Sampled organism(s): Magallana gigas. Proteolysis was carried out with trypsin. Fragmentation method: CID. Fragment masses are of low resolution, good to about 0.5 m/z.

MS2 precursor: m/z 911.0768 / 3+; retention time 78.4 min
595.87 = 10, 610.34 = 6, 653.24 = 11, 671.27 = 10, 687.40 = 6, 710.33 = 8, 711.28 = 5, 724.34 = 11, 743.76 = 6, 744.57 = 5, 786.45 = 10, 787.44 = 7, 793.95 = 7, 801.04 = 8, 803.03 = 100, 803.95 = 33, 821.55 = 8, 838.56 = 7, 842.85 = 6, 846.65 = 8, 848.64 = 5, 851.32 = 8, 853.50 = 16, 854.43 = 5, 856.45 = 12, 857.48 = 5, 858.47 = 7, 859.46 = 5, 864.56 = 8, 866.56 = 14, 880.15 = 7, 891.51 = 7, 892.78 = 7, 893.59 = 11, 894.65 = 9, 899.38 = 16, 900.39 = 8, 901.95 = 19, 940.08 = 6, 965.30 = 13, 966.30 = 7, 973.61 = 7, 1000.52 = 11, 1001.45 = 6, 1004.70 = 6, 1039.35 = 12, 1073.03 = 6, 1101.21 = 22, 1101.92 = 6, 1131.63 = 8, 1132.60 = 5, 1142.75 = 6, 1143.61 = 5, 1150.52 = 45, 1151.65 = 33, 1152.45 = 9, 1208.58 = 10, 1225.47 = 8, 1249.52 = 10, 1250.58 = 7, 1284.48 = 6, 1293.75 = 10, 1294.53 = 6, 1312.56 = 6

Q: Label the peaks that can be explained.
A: y5 (610.34), b6 (687.40), b12++ (710.33), y6 (724.34), y13++ (743.76), b7 (786.45), y14++ (801.04), y7 (853.50), y7 iso1 (854.43), y15++ (866.56), b17++ (940.08), y17++ (973.61), b9 (1000.52), b9 iso1 (1001.45), y9 (1039.35), b10 (1131.63), b10 iso1 (1132.60), y10-H2O (1150.52), y10-H2O iso1 (1151.65), y11-NH3 (1208.58), y11 (1225.47), y12 (1312.56)

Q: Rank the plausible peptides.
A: KLDSNEVTIMNC(pam)SGEDAENYNSVK [probable, 90%]

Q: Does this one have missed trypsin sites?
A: Cleavage was missed after K1, for a total of 1.

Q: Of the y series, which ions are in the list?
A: y5, y6, y7, y9, y11, y12, y13, y14, y15 and y17.

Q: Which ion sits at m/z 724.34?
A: m/z 724.34 corresponds to y6, i.e. the last 6 residues (NYNSVK), charge 1+.